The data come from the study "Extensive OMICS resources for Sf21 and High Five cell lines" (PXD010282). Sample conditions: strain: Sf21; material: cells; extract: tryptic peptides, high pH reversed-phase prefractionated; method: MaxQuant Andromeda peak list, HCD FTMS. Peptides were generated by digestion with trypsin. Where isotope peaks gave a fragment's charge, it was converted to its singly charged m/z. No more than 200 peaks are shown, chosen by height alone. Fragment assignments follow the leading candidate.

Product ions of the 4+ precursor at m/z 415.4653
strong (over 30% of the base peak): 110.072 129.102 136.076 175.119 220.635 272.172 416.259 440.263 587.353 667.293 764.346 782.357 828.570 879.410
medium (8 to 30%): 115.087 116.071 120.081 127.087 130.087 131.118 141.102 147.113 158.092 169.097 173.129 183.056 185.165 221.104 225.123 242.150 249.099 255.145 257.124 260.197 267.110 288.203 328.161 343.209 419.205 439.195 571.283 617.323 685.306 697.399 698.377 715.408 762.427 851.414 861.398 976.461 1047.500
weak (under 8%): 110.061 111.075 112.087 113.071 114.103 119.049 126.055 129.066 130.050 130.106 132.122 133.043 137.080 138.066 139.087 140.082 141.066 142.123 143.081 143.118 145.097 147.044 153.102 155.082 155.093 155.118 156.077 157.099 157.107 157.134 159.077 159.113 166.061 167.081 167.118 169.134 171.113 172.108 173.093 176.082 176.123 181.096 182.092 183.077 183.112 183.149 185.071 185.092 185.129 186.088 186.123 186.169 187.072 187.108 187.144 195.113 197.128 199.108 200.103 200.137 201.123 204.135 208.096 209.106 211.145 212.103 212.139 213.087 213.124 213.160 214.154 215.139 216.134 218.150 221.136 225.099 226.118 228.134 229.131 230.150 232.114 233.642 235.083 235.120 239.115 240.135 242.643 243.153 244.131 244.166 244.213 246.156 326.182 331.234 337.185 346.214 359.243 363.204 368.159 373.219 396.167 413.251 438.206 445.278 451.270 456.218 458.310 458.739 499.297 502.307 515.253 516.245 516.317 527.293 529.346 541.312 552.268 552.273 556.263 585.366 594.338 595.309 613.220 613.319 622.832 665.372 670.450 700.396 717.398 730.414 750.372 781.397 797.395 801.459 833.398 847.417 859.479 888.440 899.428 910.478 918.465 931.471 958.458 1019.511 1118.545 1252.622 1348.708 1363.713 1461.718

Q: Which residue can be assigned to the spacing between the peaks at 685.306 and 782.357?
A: The match is proline (P): gap 97.051, residue mass 97.053.

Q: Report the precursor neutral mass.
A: The m/z less the proton mass (1.00728), all multiplied by 4, is 1657.832 Da.

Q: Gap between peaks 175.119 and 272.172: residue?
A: Taking the difference yields 97.053, in agreement with proline (P), residue mass 97.053.

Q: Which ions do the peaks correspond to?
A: 440.263 [y4] | 879.410 [b7] | 110.072 [imm H] | 782.357 [b6] | 667.293 [b5-H2O] | 175.119 [y1] | 764.346 [b6-H2O] | 272.172 [y2] | 220.635 [y4²⁺] | 255.145 [y2-NH3] | 685.306 [b5] | 343.209 [y3] | 1047.500 [b9] | 976.461 [b8] | 861.398 [b7-H2O] | 141.102 [int. PA-CO] | 115.087 [int. AA-CO] | 249.099 [b2-H2O] | 851.414 [a7] | 169.097 [int. PA] | 267.110 [b2] | 120.081 [imm F] | 158.092 [y1-NH3] | 762.427 [y8-H2O] | 419.205 [int. FRD] | 556.263 [int. HFRD] | 552.268 [b4-H2O] | 859.479 [y9-H2O] | 221.136 [y4²⁺ 13C] | 1019.511 [a9] | 112.087 [imm R-NH3] | 396.167 [b3-H2O] | 363.204 [int. PPPA] | 155.082 [int. AT-H2O] | 195.113 [int. PP] | 958.458 [b8-H2O] | 665.372 [y7-H2O] | 541.312 [y5] | 171.113 [int. TP-CO] | 337.185 [int. PPAA] | 111.075 [imm H 13C] | 167.118 [int. PP-CO] | 594.338 [y6-H2O] | 226.118 [int. AAT-H2O] | 326.182 [y3-NH3] | 181.096 [int. TP-H2O] | 515.253 [b9-H2O²⁺] | 176.123 [y1 13C] | 173.093 [int. AT] | 1118.545 [b10] | 199.108 [int. TP] | 240.135 [int. PAA] | 143.081 [int. AA] | 157.107 [y1-H2O] | 239.115 [a2] | 185.092 [int. DP-CO] | 213.087 [int. DP] | 145.097 [int. AT-CO] | 172.108 [y3²⁺] | 244.131 [int. AAT]

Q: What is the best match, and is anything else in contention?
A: EHFRDPPPAATPAPR (0.99)